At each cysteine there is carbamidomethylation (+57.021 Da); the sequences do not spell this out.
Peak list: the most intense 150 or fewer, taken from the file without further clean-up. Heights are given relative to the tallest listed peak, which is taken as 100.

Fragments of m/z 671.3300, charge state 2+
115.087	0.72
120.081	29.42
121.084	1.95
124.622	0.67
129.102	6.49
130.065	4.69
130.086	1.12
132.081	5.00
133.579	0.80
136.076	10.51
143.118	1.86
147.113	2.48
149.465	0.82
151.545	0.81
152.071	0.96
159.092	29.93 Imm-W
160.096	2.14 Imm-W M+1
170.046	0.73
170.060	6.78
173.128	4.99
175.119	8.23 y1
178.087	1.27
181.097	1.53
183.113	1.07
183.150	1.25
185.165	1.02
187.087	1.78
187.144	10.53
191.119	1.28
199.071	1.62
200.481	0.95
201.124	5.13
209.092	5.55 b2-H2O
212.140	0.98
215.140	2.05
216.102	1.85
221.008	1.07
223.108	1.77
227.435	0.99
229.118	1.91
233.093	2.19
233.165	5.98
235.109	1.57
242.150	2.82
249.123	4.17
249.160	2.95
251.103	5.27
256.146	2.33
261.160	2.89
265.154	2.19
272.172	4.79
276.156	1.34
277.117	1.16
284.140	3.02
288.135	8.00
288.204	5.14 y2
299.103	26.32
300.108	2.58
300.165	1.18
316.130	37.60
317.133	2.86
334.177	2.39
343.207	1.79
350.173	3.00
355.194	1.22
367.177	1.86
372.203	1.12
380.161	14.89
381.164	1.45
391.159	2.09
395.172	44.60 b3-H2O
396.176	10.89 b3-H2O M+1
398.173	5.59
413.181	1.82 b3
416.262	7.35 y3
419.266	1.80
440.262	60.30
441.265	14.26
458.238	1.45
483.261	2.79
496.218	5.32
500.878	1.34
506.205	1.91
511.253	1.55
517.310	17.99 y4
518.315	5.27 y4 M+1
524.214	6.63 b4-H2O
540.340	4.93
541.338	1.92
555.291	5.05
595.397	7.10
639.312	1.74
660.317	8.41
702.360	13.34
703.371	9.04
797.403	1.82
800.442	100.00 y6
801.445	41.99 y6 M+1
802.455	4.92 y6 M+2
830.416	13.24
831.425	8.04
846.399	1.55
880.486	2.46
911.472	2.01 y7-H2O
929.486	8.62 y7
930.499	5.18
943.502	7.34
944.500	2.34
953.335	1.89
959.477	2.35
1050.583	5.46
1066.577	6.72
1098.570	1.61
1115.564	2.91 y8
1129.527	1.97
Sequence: EPWEPWTQLR, 0.99
PTMs: none; Precursor error: -4.4 ppm; Share of listed intensity explained: 39%; Source protein: Thyrotropin-releasing hormone-degrading ectoenzyme (TRHDE, Q9UKU6); Precursor neutral mass: 1340.645 Da

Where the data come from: The sample material stems from Homo sapiens. Protease for the digest: trypsin. Fragmentation method: HCD.